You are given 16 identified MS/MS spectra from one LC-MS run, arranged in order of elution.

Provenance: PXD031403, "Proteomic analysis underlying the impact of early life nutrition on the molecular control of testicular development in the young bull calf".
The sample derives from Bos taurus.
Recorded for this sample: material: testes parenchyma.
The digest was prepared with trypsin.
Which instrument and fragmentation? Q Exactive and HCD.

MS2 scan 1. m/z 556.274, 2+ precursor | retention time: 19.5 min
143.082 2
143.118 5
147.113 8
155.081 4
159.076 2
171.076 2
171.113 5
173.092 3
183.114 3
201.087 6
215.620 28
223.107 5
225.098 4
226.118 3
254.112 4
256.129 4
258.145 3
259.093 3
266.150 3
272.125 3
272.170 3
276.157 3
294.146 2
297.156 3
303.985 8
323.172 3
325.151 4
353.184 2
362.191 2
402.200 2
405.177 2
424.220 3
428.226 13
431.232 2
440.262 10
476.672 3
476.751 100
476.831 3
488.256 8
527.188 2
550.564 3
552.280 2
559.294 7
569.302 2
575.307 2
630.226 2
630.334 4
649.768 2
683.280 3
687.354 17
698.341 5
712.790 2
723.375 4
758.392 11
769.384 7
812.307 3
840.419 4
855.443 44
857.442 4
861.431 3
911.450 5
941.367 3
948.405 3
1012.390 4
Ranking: {"EAAAAEEPAPR": "90%"}
Calculated mass: 1110.5306 Da | Protein's organism: Bos taurus | Neutral mass: 1110.533 Da | Residues whose order the peaks leave open: E1-A2, P8-A9, P10-R11
Labelled peaks: 173.092 -> a2 | 201.087 -> b2 | 254.112 -> b3-H2O | 272.125 -> b3 | 272.170 -> y2 | 325.151 -> b4-H2O | 440.262 -> y4 | 552.280 -> y5-NH3 | 569.302 -> y5 | 698.341 -> y6 | 769.384 -> y7 | 840.419 -> y8 | 911.450 -> y9

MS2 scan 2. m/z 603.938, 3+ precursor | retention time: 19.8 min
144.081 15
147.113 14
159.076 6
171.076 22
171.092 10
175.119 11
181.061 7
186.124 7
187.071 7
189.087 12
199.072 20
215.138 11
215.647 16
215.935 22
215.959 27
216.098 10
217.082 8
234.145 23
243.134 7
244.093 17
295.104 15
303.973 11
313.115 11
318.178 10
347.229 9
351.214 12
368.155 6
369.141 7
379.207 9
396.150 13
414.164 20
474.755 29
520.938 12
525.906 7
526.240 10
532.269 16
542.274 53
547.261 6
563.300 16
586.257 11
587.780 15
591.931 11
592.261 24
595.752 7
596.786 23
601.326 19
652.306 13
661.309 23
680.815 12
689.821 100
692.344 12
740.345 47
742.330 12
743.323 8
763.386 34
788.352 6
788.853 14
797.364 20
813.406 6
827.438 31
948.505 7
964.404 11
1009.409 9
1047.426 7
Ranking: {"ESNTGEEDGKAESEISK": "99%"}
Calculated mass: 1808.7912 Da | Protein's organism: Bos taurus | Neutral mass: 1808.792 Da | Residues whose order the peaks leave open: E1-S2, G9-K10, S13-E14
Labelled peaks: 147.113 -> y1 | 159.076 -> internal TG | 186.124 -> internal GK | 187.071 -> internal GE | 189.087 -> a2 | 199.072 -> b2-H2O | 215.138 -> internal EI-CO | 216.098 -> internal NT | 217.082 -> b2 | 234.145 -> y2 | 243.134 -> internal EI | 313.115 -> b3-H2O | 347.229 -> y3 | 414.164 -> b4-H2O | 474.755 -> y9²⁺ | 532.269 -> y10²⁺ | 563.300 -> y5 | 587.780 -> y11-H2O²⁺ | 596.786 -> y11²⁺ | 652.306 -> y12-H2O²⁺ | 661.309 -> y12²⁺ | 680.815 -> y13-H2O²⁺ | 689.821 -> y13²⁺ | 692.344 -> y6 | 740.345 -> y14²⁺ | 763.386 -> y7 | 788.352 -> y15-H2O²⁺ | 788.853 -> y15-NH3²⁺ | 797.364 -> y15²⁺ | 948.505 -> y9 | 1047.426 -> b10

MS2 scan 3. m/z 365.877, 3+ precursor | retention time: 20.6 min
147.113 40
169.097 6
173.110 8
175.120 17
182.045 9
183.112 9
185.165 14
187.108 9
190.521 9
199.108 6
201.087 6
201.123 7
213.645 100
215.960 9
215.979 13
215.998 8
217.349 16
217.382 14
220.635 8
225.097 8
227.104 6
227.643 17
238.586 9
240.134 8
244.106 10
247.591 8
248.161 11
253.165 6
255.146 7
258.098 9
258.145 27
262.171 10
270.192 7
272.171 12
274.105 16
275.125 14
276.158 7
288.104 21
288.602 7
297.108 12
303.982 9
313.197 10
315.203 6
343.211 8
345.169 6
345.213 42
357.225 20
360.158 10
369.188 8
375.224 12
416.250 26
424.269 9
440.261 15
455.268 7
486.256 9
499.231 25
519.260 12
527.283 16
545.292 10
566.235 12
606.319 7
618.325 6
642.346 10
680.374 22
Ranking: {"IRSPPEAPTK": "99%"}
Calculated mass: 1094.6084 Da | Protein's organism: Bos taurus | Neutral mass: 1094.609 Da | Residues whose order the peaks leave open: I1-R2
Labelled peaks: 147.113 -> y1 | 173.110 -> y3²⁺ | 227.643 -> b4²⁺ | 248.161 -> y2 | 253.165 -> b2-NH3 | 270.192 -> b2 | 345.213 -> y3 | 357.225 -> b3 | 416.250 -> y4 | 527.283 -> y5-H2O | 545.292 -> y5 | 642.346 -> y6 | 680.374 -> b6

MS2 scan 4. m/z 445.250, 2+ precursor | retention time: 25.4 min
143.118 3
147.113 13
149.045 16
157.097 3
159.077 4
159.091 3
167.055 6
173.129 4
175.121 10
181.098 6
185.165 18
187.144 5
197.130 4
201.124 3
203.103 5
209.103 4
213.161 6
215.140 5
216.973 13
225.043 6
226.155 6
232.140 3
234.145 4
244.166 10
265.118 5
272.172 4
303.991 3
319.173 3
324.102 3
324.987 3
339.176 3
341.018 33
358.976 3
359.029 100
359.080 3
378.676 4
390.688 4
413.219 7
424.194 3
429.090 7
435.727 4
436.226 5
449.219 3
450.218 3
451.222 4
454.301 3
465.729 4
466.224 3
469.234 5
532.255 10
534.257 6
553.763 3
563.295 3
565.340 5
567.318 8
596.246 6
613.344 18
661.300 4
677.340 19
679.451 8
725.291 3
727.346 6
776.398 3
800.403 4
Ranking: {"LVNM(+15.99)QLR": "90%"}
Calculated mass: 888.4851 Da | Neutral mass: 888.485 Da | Residues whose order the peaks leave open: M4-L6
Labelled peaks: 175.121 -> y1 | 185.165 -> a2 | 213.161 -> b2 | 339.176 -> y5²⁺ | 563.295 -> y4 | 613.344 -> y5-CH4SO | 677.340 -> y5 | 776.398 -> y6

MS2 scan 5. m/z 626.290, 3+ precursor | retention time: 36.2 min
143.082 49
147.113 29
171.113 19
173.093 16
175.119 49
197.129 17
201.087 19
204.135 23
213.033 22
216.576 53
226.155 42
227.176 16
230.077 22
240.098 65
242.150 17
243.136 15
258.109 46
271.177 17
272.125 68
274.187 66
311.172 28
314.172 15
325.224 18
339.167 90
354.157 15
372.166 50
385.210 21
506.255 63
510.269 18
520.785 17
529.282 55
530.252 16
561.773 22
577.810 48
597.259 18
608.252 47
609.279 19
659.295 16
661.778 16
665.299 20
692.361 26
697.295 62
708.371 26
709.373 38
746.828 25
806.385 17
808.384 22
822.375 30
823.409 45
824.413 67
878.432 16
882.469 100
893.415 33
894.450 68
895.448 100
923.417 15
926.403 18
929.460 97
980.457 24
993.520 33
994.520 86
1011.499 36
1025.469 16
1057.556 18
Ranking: {"AAELVAENGEAYEAHM(+15.99)R": "90%"}
Calculated mass: 1875.8421 Da | Protein's organism: Bos taurus | Neutral mass: 1875.848 Da | Residues whose order the peaks leave open: N8-Y12, A14-M16
Labelled peaks: 143.082 -> b2 | 175.119 -> y1 | 272.125 -> b3 | 385.210 -> b4 | 530.252 -> y4 | 597.259 -> y10²⁺ | 659.295 -> y5 | 661.778 -> y11²⁺ | 665.299 -> y12-CH4SO²⁺ | 697.295 -> y12²⁺ | 746.828 -> y13²⁺

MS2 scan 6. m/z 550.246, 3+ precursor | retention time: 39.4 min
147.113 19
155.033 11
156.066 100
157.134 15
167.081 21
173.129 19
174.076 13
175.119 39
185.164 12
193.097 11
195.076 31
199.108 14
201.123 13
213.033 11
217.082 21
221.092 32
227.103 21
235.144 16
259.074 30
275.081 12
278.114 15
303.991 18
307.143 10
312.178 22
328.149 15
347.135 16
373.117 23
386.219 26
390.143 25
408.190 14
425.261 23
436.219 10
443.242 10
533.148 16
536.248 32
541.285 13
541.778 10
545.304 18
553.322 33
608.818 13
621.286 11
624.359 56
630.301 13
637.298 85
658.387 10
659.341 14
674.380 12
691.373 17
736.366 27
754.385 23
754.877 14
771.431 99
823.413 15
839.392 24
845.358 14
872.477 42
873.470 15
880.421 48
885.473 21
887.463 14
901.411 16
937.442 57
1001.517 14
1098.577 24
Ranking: {"EM(+15.99)NC(+57.02)PETFAQIHR": "99%"}
Calculated mass: 1647.7134 Da | Protein's organism: Bos taurus | Neutral mass: 1647.716 Da | Residues whose order the peaks leave open: E1-C4
Labelled peaks: 175.119 -> y1 | 259.074 -> b2-H2O | 312.178 -> y2 | 328.149 -> internal PET | 373.117 -> b3-H2O | 386.219 -> y6²⁺ | 425.261 -> y3 | 533.148 -> b4-H2O | 541.285 -> y9-NH3²⁺ | 553.322 -> y4 | 621.286 -> y10-NH3²⁺ | 624.359 -> y5 | 771.431 -> y6 | 872.477 -> y7 | 1001.517 -> y8 | 1098.577 -> y9

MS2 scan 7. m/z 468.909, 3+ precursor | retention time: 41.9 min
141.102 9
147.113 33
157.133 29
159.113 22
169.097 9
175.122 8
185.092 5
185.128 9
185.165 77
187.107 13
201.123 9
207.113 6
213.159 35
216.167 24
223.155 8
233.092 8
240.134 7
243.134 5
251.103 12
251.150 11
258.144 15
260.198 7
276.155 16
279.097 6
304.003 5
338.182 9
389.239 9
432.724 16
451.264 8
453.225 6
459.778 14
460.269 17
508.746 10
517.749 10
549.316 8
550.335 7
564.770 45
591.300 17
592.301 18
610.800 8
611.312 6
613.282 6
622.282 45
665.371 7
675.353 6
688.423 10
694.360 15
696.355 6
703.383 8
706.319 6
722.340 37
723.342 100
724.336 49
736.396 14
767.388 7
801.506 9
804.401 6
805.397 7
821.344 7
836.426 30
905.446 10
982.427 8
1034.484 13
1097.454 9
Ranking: {"ALSVETESHIYR": "90%"}
Calculated mass: 1403.7045 Da | Protein's organism: Bos taurus | Neutral mass: 1403.705 Da | Residues whose order the peaks leave open: A1-L2, S3-V4, S8-H9
Labelled peaks: 157.133 -> a2 | 175.122 -> y1 | 185.128 -> b2 | 338.182 -> y2 | 451.264 -> y3 | 453.225 -> y7²⁺ | 508.746 -> y8-H2O²⁺ | 517.749 -> y8²⁺ | 610.800 -> y10²⁺ | 675.353 -> y5 | 804.401 -> y6 | 905.446 -> y7 | 1034.484 -> y8
Probably co-isolated: HLSVILEK/2 at m/z 469.79, with 147.113 -> y1 | 251.150 -> b2 | 276.155 -> y2 | 389.239 -> y3 | 550.335 -> b5 | 688.423 -> y6 | 801.506 -> y7

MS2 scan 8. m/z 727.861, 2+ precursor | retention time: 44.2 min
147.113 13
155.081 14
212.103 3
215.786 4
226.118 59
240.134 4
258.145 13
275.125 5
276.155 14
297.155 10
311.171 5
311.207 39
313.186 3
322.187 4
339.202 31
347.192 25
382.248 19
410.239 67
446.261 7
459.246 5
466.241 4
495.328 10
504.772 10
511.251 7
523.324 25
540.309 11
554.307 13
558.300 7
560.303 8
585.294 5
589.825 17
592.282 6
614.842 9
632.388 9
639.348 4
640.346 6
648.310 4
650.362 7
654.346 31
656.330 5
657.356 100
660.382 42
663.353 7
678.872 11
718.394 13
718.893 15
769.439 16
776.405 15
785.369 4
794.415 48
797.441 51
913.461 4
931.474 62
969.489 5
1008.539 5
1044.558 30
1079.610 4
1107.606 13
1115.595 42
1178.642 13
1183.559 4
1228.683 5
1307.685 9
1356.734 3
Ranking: {"ISAPDSDLASPEPR": "90%"}
Calculated mass: 1453.7049 Da | Protein's organism: Bos taurus | Neutral mass: 1453.707 Da | Residues whose order the peaks leave open: I1-A3, P4-L8, S10-E12, P13-R14
Labelled peaks: 585.294 -> y5 | 592.282 -> y11²⁺ | 656.330 -> y6 | 1183.559 -> b12

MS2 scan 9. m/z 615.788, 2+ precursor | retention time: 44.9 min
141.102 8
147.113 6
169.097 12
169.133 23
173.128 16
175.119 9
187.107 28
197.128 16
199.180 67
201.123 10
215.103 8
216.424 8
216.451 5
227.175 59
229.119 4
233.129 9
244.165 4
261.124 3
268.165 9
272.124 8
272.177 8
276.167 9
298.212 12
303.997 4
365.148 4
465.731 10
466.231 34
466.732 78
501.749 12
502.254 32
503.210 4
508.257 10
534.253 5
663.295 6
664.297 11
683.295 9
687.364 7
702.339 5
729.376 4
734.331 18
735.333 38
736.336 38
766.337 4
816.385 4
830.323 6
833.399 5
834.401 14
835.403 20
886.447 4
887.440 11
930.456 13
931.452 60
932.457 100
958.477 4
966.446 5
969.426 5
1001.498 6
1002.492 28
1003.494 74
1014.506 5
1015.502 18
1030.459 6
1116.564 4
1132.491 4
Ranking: {"SLSLM(+15.99)YESER": "90%"}
Calculated mass: 1229.5598 Da | Neutral mass: 1229.561 Da | Residues whose order the peaks leave open: S1-L2, S3-L4, Y6-E9
Labelled peaks: 173.128 -> a2 | 175.119 -> y1 | 201.123 -> b2 | 503.210 -> y4-NH3 | 683.295 -> y5 | 766.337 -> y6-CH4SO | 830.323 -> y6 | 966.446 -> y8-CH4SO | 1030.459 -> y8
Probably co-isolated: LIAPVAEEETR/2 at m/z 614.33, with 227.175 -> b2 | 276.167 -> y2 | 298.212 -> b3 | 534.253 -> y4 | 663.295 -> y5 | 734.331 -> y6 | 833.399 -> y7 | 930.456 -> y8

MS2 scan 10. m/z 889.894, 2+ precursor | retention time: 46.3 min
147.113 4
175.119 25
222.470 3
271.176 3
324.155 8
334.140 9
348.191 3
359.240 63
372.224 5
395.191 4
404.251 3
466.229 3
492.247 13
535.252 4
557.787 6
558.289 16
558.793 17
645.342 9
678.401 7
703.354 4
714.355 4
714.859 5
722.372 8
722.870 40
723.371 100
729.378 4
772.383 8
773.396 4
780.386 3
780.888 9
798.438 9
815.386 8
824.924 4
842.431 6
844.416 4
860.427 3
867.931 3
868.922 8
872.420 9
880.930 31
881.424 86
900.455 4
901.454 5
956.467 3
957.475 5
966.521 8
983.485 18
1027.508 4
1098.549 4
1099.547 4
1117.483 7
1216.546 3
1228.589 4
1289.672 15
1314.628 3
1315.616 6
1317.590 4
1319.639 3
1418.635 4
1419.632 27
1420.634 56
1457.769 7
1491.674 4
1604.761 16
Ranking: {"EANFTVSSMHGDMPQK": "90%"}
Calculated mass: 1777.7764 Da | Protein's organism: Bos taurus | Neutral mass: 1777.773 Da | Residues whose order the peaks leave open: E1-F4, S7-M13, P14-Q15
Labelled peaks: 147.113 -> y1 | 372.224 -> y3 | 1117.483 -> y10 | 1216.546 -> y11 | 1317.590 -> y12

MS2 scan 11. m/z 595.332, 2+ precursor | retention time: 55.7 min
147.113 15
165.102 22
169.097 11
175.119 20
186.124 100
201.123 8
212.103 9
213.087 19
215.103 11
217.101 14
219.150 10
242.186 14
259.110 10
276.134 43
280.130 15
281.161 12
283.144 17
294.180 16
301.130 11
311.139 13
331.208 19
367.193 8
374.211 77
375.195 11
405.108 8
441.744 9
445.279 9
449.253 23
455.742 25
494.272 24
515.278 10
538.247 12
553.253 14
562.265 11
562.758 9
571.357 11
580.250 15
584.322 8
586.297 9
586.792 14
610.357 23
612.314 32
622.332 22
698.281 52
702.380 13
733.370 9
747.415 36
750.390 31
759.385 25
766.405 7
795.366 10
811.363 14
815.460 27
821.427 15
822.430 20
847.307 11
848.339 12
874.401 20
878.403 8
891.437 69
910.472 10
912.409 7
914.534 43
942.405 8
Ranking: {"FQVLEQGLQK": "90%"}
Calculated mass: 1188.6503 Da | Protein's organism: Bos taurus | Neutral mass: 1188.649 Da | Residues whose order the peaks leave open: F1-Q2, E5-Q6, G7-Q9
Labelled peaks: 147.113 -> y1 | 259.110 -> b2-NH3 | 276.134 -> b2 | 445.279 -> y4 | 449.253 -> y8-NH3²⁺ | 702.380 -> y6 | 815.460 -> y7 | 914.534 -> y8
Probably co-isolated: VDATEESDLAQQYGVR/3 at m/z 594.28, with 175.119 -> y1 | 215.103 -> b2 | 331.208 -> y3 | 494.272 -> y4 | 622.332 -> y5 | 750.390 -> y6 | 821.427 -> y7

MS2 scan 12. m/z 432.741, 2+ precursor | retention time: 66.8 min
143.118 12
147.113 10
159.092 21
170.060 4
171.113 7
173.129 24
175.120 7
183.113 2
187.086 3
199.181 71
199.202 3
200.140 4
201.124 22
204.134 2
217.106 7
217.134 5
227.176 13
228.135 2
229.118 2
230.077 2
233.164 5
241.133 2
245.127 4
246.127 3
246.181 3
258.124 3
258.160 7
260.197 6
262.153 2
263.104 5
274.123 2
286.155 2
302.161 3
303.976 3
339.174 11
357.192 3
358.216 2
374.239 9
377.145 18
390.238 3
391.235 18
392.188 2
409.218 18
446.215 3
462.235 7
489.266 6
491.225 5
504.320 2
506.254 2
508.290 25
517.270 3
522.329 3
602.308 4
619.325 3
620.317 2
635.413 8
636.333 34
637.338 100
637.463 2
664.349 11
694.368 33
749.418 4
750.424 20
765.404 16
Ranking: {"VAWVFSR": "99%"}
Calculated mass: 863.4654 Da | Neutral mass: 863.467 Da | Residues whose order the peaks leave open: none
Labelled peaks: 143.118 -> a2 | 159.092 -> Imm-W | 171.113 -> b2 | 175.120 -> y1 | 245.127 -> y2-NH3 | 262.153 -> y2 | 339.174 -> y5-NH3²⁺ | 357.192 -> b3 | 392.188 -> y3-NH3 | 409.218 -> y3 | 508.290 -> y4 | 694.368 -> y5 | 765.404 -> y6

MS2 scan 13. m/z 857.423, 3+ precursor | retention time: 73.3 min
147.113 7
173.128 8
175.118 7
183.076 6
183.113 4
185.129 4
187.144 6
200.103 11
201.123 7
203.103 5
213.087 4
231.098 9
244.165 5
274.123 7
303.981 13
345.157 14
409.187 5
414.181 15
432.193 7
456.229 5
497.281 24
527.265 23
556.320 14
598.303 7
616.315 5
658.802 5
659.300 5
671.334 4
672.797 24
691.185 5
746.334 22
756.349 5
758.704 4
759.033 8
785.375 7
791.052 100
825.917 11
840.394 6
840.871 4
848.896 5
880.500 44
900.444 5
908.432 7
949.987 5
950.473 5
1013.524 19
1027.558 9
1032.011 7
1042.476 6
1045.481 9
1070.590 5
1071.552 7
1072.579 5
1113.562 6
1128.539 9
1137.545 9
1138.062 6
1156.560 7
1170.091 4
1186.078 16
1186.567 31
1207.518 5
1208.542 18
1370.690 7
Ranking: {"AQPPDYTFPSGSSAHFPQVPGGAVR": "90%"}
Calculated mass: 2569.2350 Da | Protein's organism: Bos taurus | Neutral mass: 2569.247 Da | Residues whose order the peaks leave open: A1-Q2, P4-Y6, T7-F8, P9-H15, P17-V19, P20-V24
Labelled peaks: 175.118 -> y1 | 183.076 -> b2-NH3 | 200.103 -> b2 | 556.320 -> y6 | 758.704 -> y22³⁺ | 759.033 -> y22³⁺+i | 791.052 -> y23³⁺ | 825.917 -> y17²⁺ | 880.500 -> y9 | 949.987 -> y19²⁺ | 1027.558 -> y10 | 1128.539 -> y22-H2O²⁺ | 1137.545 -> y22²⁺ | 1186.078 -> y23²⁺

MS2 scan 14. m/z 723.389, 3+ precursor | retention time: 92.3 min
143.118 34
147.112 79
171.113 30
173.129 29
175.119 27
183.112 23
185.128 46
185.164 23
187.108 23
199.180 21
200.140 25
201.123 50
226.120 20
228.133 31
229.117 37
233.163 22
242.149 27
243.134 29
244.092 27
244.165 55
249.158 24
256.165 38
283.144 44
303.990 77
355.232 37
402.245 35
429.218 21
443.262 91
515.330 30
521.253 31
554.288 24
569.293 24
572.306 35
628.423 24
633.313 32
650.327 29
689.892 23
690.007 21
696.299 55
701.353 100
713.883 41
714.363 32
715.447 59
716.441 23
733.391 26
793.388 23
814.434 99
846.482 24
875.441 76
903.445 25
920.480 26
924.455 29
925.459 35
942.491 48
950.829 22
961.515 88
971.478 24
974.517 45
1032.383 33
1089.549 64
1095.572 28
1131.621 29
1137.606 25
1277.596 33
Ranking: {"LAAVLESVDQSLQLEEPQAK": "90%"}
Calculated mass: 2167.1372 Da | Protein's organism: Bos taurus | Neutral mass: 2167.145 Da | Residues whose order the peaks leave open: L1-A2, L5-L12, P17-A19
Labelled peaks: 147.112 -> y1 | 185.128 -> b2 | 200.140 -> y2-H2O | 201.123 -> y2-NH3 | 242.149 -> internal AAV | 256.165 -> b3 | 355.232 -> b4 | 443.262 -> y4 | 554.288 -> y5-H2O | 572.306 -> y5 | 701.353 -> y6 | 814.434 -> y7 | 925.459 -> y8-NH3 | 942.491 -> y8 | 1095.572 -> b11-H2O

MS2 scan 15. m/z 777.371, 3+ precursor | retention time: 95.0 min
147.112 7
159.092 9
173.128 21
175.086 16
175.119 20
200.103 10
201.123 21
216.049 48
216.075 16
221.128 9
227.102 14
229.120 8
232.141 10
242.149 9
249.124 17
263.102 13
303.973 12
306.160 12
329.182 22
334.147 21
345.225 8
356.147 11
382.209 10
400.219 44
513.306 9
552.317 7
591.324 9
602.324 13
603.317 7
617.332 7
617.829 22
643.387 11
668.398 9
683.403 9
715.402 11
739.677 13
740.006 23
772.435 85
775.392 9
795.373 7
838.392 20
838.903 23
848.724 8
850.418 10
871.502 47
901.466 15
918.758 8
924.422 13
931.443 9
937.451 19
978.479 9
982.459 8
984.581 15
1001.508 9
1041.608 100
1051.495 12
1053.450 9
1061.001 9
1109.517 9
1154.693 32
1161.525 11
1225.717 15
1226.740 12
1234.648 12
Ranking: {"DFAVYGLENEYQEEGQLLGR": "90%"}
Calculated mass: 2329.0863 Da | Protein's organism: Bos taurus | Neutral mass: 2329.091 Da | Residues whose order the peaks leave open: D1-F2, A3-Q12, G15-L17
Labelled peaks: 175.119 -> y1 | 232.141 -> y2 | 263.102 -> b2 | 345.225 -> y3 | 643.387 -> y6 | 772.435 -> y7 | 901.466 -> y8
Probably co-isolated: SLQALGLVGLQEAVR/2 at m/z 777.45, with 201.123 -> b2 | 329.182 -> b3 | 400.219 -> b4 | 513.306 -> b5 | 602.324 -> y5 | 683.403 -> b7 | 871.502 -> y8 | 984.581 -> y9 | 1041.608 -> y10 | 1154.693 -> y11

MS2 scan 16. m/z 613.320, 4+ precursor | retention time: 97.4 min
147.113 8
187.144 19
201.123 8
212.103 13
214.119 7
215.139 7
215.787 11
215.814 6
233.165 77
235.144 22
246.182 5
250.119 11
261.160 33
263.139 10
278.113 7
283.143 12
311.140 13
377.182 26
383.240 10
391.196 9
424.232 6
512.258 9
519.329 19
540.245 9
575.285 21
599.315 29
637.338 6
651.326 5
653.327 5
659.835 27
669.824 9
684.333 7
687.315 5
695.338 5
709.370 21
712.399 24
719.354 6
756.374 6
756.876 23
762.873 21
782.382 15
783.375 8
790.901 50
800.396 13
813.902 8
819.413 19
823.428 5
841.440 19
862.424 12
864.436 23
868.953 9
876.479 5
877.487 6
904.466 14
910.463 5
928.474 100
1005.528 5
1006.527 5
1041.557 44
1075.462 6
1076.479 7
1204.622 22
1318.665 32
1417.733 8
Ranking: {"TIEDAIAVLSVTEEAVDRHPER": "90%"}
Calculated mass: 2449.2449 Da | Protein's organism: Bos taurus | Neutral mass: 2449.251 Da | Residues whose order the peaks leave open: T1-I2, E3-I6, T12-R22
Labelled peaks: 187.144 -> a2 | 215.139 -> b2 | 669.824 -> y11²⁺ | 719.354 -> y12²⁺ | 762.873 -> y13²⁺ | 819.413 -> y14²⁺ | 868.953 -> y15²⁺ | 904.466 -> y16²⁺